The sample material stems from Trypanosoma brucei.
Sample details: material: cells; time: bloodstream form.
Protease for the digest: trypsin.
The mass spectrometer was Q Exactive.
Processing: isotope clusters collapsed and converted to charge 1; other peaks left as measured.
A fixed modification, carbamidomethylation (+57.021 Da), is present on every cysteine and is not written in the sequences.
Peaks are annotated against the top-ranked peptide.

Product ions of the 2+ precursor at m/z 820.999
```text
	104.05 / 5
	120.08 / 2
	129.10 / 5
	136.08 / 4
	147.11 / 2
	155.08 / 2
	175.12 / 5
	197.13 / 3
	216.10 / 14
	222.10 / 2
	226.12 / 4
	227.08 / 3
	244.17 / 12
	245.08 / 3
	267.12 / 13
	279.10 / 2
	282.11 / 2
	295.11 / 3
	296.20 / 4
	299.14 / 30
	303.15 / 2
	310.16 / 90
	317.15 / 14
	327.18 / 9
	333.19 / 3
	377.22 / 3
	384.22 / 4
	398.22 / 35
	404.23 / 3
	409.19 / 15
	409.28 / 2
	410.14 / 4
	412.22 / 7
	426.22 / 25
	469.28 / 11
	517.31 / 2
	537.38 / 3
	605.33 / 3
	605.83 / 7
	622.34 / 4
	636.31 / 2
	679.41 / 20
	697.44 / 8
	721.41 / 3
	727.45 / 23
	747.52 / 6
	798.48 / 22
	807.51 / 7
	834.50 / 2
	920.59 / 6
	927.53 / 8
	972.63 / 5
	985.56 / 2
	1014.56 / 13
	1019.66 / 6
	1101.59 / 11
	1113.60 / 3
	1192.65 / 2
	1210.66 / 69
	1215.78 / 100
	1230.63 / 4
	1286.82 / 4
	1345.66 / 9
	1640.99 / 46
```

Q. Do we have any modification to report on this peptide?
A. Yes. To report: biotinylation on K1.

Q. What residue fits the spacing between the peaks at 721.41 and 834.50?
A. Observed 113.09, residue mass 113.08, matched to leucine or isoleucine (L/I).

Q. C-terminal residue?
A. K = lysine.

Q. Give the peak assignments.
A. 147.11 -> y(1), 244.17 -> y(2), 469.28 -> y(4), 679.41 -> y(6), 807.51 -> y(7), 920.59 -> y(8), 1019.66 -> y(9), 1215.78 -> y(11), 1286.82 -> y(12), 426.22 -> b(2), 622.34 -> b(4), 721.41 -> b(5), 834.50 -> b(6), 129.10 -> y(1)-H2O, 409.19 -> b(2)-NH3, 327.18 -> a(1), 398.22 -> a(2), 1640.99 -> prec, 296.20 -> int. PVV, 537.38 -> int. PVVLK

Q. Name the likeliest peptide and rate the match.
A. K(bio)APVVLKPLPQPK [90%]

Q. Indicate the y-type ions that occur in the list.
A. y1, y2, y4, y6, y7, y8, y9, y11 and y12.

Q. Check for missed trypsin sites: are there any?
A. None were missed.